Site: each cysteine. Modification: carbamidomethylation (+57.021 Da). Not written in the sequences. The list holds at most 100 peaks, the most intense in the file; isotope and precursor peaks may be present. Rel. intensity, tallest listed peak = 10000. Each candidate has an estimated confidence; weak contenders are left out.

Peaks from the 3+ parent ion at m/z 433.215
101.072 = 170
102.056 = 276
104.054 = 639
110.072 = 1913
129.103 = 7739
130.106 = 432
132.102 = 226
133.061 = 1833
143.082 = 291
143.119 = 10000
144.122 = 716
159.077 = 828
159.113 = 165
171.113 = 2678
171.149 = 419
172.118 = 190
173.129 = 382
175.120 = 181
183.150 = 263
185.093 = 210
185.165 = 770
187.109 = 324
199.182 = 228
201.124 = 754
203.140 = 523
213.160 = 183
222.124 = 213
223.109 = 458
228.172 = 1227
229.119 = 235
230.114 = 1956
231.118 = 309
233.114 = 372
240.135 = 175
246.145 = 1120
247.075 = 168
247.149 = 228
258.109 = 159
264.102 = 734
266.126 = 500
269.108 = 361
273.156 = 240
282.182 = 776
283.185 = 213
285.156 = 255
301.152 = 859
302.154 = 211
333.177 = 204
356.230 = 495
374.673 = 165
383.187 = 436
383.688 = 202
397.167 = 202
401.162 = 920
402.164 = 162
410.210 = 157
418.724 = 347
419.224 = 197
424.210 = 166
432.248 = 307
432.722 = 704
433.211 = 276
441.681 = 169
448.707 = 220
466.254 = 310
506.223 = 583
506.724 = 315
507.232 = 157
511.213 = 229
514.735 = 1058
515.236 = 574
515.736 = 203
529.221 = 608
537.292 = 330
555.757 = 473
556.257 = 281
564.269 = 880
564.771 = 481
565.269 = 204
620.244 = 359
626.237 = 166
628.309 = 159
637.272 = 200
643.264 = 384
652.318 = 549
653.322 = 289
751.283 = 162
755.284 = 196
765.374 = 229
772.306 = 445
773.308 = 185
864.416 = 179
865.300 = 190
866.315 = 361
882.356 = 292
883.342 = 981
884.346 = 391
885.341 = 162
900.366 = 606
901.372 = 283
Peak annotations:
133.061,y1 +N
264.102,y2 +M
401.162,y3 +H
529.221,y5 +GA
643.264,y6 +N
772.306,y7 +E
900.366,y8 +Q
514.735,y9^2 +K
564.269,y10^2 +V
171.113,b2 +AV
247.075,y2-NH3
626.237,y6-NH3
755.284,y7-NH3
882.356,y8-H2O
883.342,y8-NH3
441.681,y8-H2O^2
506.223,y9-NH3^2
555.757,y10-NH3^2
143.119,a2
228.172,int VK
230.114,int QE-CO
258.109,int QE
266.126,int GAH
269.108,int HM
356.230,int VKQ
397.167,int GAHM
101.072,imm. Q
102.056,imm. E
104.054,imm. M
110.072,imm. H
144.122,a2 13C
172.118,b2 13C
231.118,int QE-CO 13C
402.164,y3 13C
506.724,y9-NH3^2 13C
515.236,y9^2 13C
515.736,y9^2 13C2
556.257,y10-NH3^2 13C
564.771,y10^2 13C
565.269,y10^2 13C2
773.308,y7 13C
884.346,y8-NH3 13C
901.372,y8 13C
Top candidate: AVVKQENGAHMN
Certainty: 99%
Elemental formula: C53H88N18O18S; Calculated mass: 1296.6245 Da; Explained intensity: 57%; Cleavages seen: 9 of 11; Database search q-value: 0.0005; From protein: Anamorsin homolog (Mp_5g14280, A0AAF6BI97); Protein positions: 180-191; Protein's organism: Marchantia polymorpha

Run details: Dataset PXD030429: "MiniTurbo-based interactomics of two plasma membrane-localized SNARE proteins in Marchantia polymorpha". Taxonomy: Marchantia polymorpha. Streptavidin or Myc-Trap pulldown, on-bead trypsin digestion, stage-tip desalting; nanoLC C18 (EASY-nLC) coupled to Q Exactive (Plus), DDA Top10/Top15 HCD. The proteins underwent trypsin digestion. Note that the data were acquired on Q Exactive with HCD fragmentation.